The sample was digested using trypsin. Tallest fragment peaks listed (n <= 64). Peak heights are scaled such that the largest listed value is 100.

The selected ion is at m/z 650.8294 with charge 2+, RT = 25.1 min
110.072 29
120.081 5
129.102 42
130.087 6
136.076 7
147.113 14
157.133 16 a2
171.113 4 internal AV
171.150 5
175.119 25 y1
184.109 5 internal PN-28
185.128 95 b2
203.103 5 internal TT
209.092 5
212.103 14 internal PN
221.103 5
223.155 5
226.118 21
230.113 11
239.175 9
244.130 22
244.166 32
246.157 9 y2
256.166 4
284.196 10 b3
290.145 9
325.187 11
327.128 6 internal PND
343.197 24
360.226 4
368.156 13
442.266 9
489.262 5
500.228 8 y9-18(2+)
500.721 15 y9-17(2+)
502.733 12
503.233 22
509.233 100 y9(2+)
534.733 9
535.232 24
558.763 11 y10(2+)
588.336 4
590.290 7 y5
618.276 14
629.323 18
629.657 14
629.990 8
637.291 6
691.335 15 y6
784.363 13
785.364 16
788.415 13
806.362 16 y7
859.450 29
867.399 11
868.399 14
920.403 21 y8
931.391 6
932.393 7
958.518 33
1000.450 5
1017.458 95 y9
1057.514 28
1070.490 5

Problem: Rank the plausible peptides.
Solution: IAVPNDTTNEAR (0.99)